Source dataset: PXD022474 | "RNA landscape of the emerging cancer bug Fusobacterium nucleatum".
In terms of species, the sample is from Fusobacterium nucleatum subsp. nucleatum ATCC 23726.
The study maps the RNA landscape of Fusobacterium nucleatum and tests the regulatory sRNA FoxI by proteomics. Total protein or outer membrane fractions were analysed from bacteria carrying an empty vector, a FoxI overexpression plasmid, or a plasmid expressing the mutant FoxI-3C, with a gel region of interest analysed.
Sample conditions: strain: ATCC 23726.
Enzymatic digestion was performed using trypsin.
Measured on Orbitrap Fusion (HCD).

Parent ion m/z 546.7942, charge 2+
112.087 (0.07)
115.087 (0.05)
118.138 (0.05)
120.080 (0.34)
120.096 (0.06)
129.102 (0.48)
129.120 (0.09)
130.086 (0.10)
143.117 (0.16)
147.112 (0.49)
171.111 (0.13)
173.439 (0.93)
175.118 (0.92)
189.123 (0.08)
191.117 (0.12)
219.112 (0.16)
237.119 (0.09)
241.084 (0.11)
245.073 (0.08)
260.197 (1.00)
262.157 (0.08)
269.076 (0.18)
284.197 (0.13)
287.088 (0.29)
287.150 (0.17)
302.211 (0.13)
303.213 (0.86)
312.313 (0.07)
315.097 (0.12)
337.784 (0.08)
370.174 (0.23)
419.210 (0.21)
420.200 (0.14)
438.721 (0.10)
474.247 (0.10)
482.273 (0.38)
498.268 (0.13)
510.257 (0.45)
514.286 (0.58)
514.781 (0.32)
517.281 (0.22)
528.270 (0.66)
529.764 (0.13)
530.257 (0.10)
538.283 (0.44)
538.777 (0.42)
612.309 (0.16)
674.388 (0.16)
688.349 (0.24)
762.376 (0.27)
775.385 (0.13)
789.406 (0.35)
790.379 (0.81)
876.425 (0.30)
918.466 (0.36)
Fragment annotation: 112.087 -> imm. R-NH3, 120.080 -> imm. F, 175.118 -> y1, 287.150 -> b2-NH3, 303.213 -> y2, 419.210 -> b3, 538.283 -> precursor-NH3++, 674.388 -> y5, 762.376 -> a6, 789.406 -> y6, 790.379 -> b6, 918.466 -> b7
Proposed peptide: FRDELEKR [fairly high]
Modifications: none | Explained intensity: 33% | Bond coverage: 4 of 7 | Protein: Oligoendopeptidase, M3 family (HMPREF0397_0887, D5RCF2) | Residues: 100-107 | Species: Fusobacterium nucleatum | Stretches of unproven order: F1-R2, E4-E6